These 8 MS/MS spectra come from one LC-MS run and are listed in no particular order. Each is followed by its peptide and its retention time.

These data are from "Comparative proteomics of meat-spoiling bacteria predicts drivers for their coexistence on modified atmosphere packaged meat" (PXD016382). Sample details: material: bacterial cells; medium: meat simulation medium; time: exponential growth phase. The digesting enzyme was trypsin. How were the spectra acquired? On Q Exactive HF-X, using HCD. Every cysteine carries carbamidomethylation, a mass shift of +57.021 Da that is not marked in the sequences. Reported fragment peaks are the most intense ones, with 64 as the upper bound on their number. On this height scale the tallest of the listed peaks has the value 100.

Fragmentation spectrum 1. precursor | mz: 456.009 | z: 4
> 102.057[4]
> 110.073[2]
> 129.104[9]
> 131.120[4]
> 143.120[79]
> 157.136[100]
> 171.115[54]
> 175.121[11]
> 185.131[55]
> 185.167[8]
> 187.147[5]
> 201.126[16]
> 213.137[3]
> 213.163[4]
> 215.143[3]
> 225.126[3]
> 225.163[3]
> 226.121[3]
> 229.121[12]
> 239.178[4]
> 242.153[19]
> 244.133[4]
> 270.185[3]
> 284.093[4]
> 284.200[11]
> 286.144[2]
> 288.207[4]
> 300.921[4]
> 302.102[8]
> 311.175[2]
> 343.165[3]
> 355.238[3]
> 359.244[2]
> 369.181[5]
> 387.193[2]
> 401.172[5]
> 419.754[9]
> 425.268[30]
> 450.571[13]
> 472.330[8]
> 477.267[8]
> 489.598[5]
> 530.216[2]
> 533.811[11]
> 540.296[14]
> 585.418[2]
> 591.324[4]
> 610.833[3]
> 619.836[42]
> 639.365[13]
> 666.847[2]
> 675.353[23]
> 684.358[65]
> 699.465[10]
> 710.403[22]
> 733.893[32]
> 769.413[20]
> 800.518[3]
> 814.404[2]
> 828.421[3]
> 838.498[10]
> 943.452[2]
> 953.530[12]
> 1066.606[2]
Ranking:
* ALVAVEGDIDKAVDHLR | almost certain
Fragment assignments: 157.136 a2, 143.120 int. VA-CO, 684.358 y12^2, 185.131 b2, 171.115 int. VA, 619.836 y11^2, 733.893 y13^2, 425.268 y3, 675.353 y12-H2O^2, 710.403 y6, 769.413 y14^2, 201.126 int. VE-CO, 540.296 y4, 639.365 y5, 229.121 int. VE, 953.530 y8, 533.811 y9^2, 284.200 b3, 175.121 y1, 838.498 y7, 419.754 y7^2, 185.167 int. LV-CO, 302.102 int. EGD, 477.267 y8^2, 489.598 y13^3, 401.172 int. VEGD, 102.057 imm(E), 244.133 int. DK, 213.163 int. LV, 591.324 y10^2, 284.093 int. EGD-H2O, 288.207 y2, 270.185 int. VAV, 610.833 y11-H2O^2, 213.137 y3^2, 355.238 b4, 1066.606 y9, 286.144 int. VEG, 110.073 imm(H)
RT (min): 51.8

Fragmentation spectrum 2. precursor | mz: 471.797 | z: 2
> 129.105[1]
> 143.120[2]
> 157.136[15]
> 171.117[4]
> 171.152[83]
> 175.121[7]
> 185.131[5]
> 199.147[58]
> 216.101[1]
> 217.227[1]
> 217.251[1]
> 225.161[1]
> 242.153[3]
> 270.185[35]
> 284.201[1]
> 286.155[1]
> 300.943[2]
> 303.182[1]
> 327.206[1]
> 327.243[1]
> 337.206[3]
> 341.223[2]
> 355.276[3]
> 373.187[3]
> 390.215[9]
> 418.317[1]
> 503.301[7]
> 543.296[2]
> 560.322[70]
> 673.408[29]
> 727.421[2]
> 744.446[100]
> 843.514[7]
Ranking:
* VVAIGISQR | almost certain
Fragment assignments: 744.446 y7, 171.152 a2, 560.322 y5, 199.147 b2, 270.185 b3, 673.408 y6, 157.136 int. AI-CO, 390.215 y3, 503.301 y4, 843.514 y8, 175.121 y1, 185.131 int. AI, 171.117 int. VA, 337.206 y6^2, 373.187 y3-NH3, 242.153 int. AIG, 727.421 y7-NH3, 143.120 int. VA-CO, 543.296 y5-NH3, 341.223 int. VAIG, 303.182 y2, 286.155 y2-NH3, 284.201 int. VAI, 216.101 int. SQ
RT (min): 39.4

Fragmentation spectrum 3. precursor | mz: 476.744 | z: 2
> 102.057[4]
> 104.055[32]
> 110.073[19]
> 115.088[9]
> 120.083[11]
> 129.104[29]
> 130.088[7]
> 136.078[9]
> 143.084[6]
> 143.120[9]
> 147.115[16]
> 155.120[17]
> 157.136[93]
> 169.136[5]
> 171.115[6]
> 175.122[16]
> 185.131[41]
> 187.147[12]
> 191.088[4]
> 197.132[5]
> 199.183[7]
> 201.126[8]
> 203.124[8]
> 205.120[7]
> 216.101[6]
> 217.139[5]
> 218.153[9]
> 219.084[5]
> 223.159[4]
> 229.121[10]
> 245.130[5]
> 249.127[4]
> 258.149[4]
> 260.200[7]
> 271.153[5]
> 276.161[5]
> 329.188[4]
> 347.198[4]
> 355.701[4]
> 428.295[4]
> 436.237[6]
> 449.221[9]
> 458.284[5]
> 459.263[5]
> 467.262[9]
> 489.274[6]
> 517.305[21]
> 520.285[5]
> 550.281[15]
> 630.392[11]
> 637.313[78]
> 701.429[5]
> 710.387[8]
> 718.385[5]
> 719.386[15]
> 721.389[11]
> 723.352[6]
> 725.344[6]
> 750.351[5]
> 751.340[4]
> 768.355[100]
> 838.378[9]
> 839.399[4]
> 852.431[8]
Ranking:
* ALMSNNFR | almost certain
Fragment assignments: 768.355 y6, 157.136 a2, 637.313 y5, 185.131 b2, 104.055 imm(M), 175.122 y1, 550.281 y4, 120.083 imm(F), 436.237 y3, 750.351 y6-H2O, 219.084 int. MS, 191.088 int. MS-CO
RT (min): 38.1

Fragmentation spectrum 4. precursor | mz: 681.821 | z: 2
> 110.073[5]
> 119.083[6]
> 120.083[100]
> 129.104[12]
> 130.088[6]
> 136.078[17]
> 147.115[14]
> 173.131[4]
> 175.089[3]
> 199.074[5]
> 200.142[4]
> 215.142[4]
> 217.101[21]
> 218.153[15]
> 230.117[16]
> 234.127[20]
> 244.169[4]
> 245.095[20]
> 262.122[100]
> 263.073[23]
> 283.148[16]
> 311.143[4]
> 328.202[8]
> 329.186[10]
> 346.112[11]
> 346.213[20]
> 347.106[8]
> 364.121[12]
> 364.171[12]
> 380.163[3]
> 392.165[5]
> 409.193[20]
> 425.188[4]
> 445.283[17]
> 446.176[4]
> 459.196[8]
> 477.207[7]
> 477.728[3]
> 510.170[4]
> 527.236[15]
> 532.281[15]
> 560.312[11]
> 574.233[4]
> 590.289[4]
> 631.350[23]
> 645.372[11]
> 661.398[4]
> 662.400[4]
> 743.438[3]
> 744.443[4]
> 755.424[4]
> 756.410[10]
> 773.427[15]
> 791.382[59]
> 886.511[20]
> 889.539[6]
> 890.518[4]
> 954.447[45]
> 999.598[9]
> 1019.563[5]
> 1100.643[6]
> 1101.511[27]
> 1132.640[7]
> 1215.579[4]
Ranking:
* FNFYCADVQAK | almost certain
Fragment assignments: 262.122 b2, 120.083 imm(F), 791.382 y7, 954.447 y8, 1101.511 y9, 631.350 y6, 245.095 b2-NH3, 409.193 b3, 234.127 a2, 346.213 y3, 136.078 imm(Y), 445.283 y4, 283.148 int. FY-CO, 218.153 y2, 147.115 y1, 129.104 y1-H2O, 560.312 y5, 329.186 y3-NH3, 347.106 int. CAD, 328.202 y3-H2O, 130.088 y1-NH3, 392.165 b3-NH3, 446.176 int. CADV, 311.143 int. FY, 425.188 int. NFY, 510.170 int. YCAD, 200.142 y2-H2O, 477.728 y8^2
Looks chimeric with: M[Oxidation]DTLIQLGEQAK [z=2] - 263.073 b2, 364.121 b3, 477.207 b4, 532.281 y5, 773.427 y7, 886.511 y8, 999.598 y9, 1100.643 y10
RT (min): 46.3

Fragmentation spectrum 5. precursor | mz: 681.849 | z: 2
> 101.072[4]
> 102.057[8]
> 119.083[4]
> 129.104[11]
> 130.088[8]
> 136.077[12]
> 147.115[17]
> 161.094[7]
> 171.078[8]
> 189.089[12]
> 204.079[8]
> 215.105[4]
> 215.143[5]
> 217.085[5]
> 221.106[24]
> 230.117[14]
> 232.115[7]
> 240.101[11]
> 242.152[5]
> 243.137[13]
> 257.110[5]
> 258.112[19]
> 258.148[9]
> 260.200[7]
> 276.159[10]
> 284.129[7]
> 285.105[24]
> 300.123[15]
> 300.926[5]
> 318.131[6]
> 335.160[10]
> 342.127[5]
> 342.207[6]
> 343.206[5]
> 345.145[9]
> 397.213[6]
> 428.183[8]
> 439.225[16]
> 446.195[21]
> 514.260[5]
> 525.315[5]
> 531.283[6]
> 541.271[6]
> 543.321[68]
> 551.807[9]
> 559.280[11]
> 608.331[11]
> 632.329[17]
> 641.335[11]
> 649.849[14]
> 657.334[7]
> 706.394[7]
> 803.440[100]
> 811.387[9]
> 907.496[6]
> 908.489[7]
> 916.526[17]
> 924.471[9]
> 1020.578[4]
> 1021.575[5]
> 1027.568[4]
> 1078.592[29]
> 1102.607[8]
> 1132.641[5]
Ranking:
* M[Oxidation]HGLENLLYEK | almost certain
Fragment assignments: 1078.592 y9, 221.106 b2-CH4SO, 285.105 b2, 147.115 y1, 439.225 y3, 649.849 p-CH4SO^2, 136.077 imm(Y), 129.104 y1-H2O, 608.331 y10^2, 276.159 y2, 258.148 y2-H2O, 924.471 b8, 811.387 b7, 130.088 y1-NH3, 102.057 imm(E), 908.489 y7, 531.283 y9-NH3^2, 257.110 a2, 342.127 b3, 1021.575 y8
RT (min): 44.7

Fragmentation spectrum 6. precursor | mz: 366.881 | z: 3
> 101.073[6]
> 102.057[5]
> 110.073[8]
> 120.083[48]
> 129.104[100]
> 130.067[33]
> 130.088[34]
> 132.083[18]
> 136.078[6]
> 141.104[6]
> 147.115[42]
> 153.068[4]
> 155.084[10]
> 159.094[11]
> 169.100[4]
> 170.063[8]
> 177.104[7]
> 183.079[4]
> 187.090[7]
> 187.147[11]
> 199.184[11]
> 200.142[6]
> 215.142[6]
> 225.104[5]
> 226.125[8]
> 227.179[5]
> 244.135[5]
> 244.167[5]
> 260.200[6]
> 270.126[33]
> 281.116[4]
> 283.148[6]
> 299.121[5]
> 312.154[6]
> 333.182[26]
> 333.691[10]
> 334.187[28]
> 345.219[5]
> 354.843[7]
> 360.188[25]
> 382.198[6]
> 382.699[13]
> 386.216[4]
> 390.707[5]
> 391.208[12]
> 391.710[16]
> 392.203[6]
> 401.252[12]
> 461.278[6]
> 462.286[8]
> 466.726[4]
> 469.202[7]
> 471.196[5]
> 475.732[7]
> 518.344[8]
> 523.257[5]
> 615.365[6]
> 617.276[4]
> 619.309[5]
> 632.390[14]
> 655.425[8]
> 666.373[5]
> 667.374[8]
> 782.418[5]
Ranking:
* EADKPANLIK | almost certain
Fragment assignments: 129.104 y1-H2O, 147.115 y1, 130.088 y1-NH3, 187.147 y3^2, 655.425 y6, 260.200 y2, 523.257 b5-H2O, 102.057 a1, 244.167 y4^2, 183.079 b2-H2O
RT (min): 31.4

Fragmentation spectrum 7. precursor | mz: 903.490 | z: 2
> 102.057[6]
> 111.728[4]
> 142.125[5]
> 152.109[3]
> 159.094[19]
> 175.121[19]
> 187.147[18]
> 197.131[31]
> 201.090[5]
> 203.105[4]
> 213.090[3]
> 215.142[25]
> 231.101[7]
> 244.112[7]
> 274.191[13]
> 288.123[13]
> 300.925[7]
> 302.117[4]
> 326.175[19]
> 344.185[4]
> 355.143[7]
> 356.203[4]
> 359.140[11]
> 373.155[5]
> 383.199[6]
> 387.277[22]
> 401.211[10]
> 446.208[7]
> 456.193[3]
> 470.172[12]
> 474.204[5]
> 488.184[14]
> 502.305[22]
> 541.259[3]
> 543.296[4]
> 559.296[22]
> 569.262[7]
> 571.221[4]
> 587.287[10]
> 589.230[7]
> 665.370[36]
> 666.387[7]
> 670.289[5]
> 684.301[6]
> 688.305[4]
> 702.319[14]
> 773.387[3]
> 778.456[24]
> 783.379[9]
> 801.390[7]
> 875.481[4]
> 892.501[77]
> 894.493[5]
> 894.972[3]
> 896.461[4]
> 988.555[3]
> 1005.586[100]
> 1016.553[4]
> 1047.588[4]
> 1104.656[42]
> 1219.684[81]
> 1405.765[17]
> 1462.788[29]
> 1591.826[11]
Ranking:
* LTEGWDVLNLYDIVR | almost certain
Fragment assignments: 1005.586 y8, 1219.684 y10, 892.501 y7, 1104.656 y9, 665.370 y5, 197.131 b2-H2O, 1462.788 y12, 215.142 b2, 778.456 y6, 502.305 y4, 559.296 a5, 387.277 y3, 175.121 y1, 326.175 b3-H2O, 159.094 imm(W), 187.147 a2, 1405.765 y11, 702.319 b6, 488.184 int. EGWD, 274.191 y2, 288.123 int. TEG, 359.140 int. GWD, 1591.826 y13, 587.287 b5, 401.211 b4, 783.379 b7-H2O, 801.390 b7, 355.143 int. EGW-H2O, 231.101 int. TE, 244.112 int. GW, 684.301 b6-H2O, 102.057 imm(E), 383.199 b4-H2O, 474.204 int. TEGW, 373.155 int. EGW, 302.117 int. WD, 875.481 y7-NH3, 344.185 b3, 203.105 int. TE-CO, 896.461 b8-H2O, 894.972 p-NH3^2, 988.555 y8-NH3, 213.090 int. TE-H2O
RT (min): 66.4

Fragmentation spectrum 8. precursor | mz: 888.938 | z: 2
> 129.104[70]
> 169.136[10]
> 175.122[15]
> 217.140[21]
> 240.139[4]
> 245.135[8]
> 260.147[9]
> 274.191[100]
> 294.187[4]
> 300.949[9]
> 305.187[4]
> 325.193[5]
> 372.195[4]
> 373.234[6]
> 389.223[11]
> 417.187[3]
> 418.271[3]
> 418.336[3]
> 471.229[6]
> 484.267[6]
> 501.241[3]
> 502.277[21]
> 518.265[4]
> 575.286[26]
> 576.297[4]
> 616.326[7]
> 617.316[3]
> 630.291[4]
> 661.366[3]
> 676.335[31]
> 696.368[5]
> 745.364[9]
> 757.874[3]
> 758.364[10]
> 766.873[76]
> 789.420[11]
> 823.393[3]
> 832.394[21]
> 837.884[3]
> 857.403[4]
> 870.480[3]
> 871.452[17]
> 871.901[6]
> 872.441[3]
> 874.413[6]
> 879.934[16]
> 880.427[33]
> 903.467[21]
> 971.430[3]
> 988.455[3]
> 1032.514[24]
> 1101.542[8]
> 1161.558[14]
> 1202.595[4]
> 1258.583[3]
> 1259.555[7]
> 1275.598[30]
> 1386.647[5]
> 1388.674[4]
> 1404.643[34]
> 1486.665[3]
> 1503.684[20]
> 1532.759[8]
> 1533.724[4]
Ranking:
* LMKENEENLTGEDVR | almost certain
Fragment assignments: 274.191 y2, 766.873 y13^2, 1404.643 y12, 880.427 p-NH3^2, 676.335 y6, 1275.598 y11, 575.286 y5, 1032.514 y9, 832.394 y14^2, 502.277 b4, 903.467 y8, 217.140 a2, 1503.684 b13, 879.934 p-H2O^2, 175.122 y1, 1161.558 y10, 389.223 y3, 789.420 y7, 758.364 y13-NH3^2, 745.364 b6, 260.147 int. MK, 245.135 b2, 1101.542 b9, 616.326 b5, 373.234 b3, 874.413 b7, 484.267 b4-H2O, 1386.647 y12-H2O, 1202.595 b10, 372.195 y3-NH3, 518.265 y4, 1258.583 y11-NH3, 757.874 y13-H2O^2, 1486.665 b13-NH3, 971.430 b8-NH3, 501.241 y4-NH3, 988.455 b8, 823.393 y14-H2O^2
RT (min): 34.8